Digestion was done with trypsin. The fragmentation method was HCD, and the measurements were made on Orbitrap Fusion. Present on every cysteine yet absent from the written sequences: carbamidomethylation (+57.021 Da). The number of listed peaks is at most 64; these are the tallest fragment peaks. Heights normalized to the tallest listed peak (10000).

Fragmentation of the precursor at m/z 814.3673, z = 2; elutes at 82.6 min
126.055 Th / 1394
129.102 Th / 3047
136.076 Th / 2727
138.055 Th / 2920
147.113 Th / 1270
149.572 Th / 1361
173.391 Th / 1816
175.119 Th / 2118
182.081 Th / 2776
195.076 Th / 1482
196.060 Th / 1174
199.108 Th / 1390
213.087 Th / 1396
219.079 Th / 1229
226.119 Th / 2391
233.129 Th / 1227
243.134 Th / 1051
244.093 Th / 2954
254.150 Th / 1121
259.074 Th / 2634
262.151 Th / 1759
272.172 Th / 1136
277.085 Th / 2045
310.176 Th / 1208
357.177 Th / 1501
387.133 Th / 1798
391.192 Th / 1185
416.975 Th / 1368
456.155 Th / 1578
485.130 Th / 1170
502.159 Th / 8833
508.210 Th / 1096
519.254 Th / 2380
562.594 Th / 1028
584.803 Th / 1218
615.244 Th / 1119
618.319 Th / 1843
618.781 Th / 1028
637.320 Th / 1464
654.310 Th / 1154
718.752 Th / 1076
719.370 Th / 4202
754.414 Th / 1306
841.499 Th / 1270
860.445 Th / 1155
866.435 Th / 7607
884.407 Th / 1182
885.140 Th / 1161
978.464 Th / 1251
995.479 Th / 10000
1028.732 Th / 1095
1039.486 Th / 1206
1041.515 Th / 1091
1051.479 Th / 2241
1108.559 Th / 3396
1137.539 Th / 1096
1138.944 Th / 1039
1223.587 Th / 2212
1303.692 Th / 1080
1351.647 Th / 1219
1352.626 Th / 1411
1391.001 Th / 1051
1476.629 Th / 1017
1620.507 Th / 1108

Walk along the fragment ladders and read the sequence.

With m/z 814.3673 and charge 2+, the precursor has a neutral mass of 1626.720 Da.

Beginning at water plus a proton (19.018), read the y ions from the C-terminus:
y1 175.119: +156.101 = R
y2 262.151: +87.032 = S
y3 391.192: +129.041 = E
y4 519.254: +128.062 = Q
y5 618.319: +99.065 = V
y6 719.370: +101.051 = T
y7 866.435: +147.065 = F
y8 995.479: +129.044 = E
y9 1108.559: +113.080 = L/I
y10 1223.587: +115.028 = D
y11 1351.647: +128.060 = Q
Difference between MH+ and the last y ion: 276.08 = possibly E + M(+15.99) (order not shown)

The steps fix [276.08 Da]QDLEFTVQESR, where a mass stands for residues that they leave open. Read L as L or I.

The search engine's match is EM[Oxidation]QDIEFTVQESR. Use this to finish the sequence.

The gap of 276.08 is EM[Oxidation], calculated 276.078.
Whole peptide: calculated 1626.720 Da, measured 1626.720.

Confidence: almost certain, 99%
Peaks accounted for: 995.479 y8 | 502.159 b4-H2O | 866.435 y7 | 719.370 y6 | 1108.559 y9 | 244.093 QD internal | 259.074 b2-H2O | 519.254 y4 | 1223.587 y10 | 175.119 y1 | 277.085 b2 | 618.319 y5 | 387.133 b3-H2O | 262.151 y2 | 357.177 QDI internal | 213.087 b2-CH4SO | 1351.647 y11 | 391.192 y3 | 615.244 b5-H2O | 243.134 IE internal